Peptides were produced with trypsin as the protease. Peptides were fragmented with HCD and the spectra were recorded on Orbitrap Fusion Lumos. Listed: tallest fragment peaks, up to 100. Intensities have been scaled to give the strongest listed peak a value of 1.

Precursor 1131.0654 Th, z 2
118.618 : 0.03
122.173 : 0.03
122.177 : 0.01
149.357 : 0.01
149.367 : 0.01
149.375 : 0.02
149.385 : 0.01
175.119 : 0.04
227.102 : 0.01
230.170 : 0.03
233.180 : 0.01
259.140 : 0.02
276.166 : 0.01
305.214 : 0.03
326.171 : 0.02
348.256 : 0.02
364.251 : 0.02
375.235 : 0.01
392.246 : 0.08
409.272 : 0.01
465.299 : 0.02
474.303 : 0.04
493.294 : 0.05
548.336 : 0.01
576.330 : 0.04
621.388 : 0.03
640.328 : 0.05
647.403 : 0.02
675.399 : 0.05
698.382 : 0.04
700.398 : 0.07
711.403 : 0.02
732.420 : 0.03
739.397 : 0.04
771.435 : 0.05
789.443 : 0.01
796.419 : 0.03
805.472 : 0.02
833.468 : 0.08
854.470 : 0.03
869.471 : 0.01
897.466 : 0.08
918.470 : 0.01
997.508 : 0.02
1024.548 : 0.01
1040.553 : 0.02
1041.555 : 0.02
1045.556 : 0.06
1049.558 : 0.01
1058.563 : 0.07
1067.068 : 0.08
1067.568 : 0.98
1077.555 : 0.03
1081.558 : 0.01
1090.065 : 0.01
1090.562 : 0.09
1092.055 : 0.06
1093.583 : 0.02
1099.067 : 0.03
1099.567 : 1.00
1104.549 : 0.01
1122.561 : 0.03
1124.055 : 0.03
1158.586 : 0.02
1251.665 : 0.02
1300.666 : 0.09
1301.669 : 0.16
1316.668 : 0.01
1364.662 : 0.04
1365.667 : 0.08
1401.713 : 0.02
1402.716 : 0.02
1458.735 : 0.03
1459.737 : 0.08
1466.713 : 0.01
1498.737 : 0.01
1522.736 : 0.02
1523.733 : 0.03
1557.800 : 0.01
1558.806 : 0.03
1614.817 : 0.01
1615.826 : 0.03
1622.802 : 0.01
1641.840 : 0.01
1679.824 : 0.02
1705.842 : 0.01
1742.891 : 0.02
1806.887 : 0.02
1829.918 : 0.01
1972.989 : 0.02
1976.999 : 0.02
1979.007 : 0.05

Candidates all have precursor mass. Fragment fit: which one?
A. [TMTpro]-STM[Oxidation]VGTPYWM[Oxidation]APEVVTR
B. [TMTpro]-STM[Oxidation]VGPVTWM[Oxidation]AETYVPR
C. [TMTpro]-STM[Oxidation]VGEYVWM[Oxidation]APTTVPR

[TMTpro]-STM[Oxidation]VGTPYWM[Oxidation]APEVVTR (A).

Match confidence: confident
Matched peaks: 1300.666: y11-64; 833.468: b6-64; 392.246: b1; 897.466: b6; 700.398: y6; 640.328: b3; 675.399: b4-64; 771.435: y7; 493.294: b2; 1364.662: y11; 175.119: y1; 474.303: y4; 739.397: b4; 576.330: b3-64; 1099.067: prec-64^2; 732.420: b5-64; 1122.561: prec-17^2; 854.470: y8-64; 305.214: intact tag; 1458.735: y13-64; 796.419: b5; 465.299: a2; 711.403: a4; 1093.583: b8-64; 259.140: y2-17; 1041.555: y9-64+i; 1040.553: y9-64; 1402.716: y12-64+i; 364.251: a1; 1401.713: y12-64; 1522.736: y13; 276.166: y2; 1557.800: y14-64; 375.235: y3; 869.471: a6; 1104.549: y9; 918.470: y8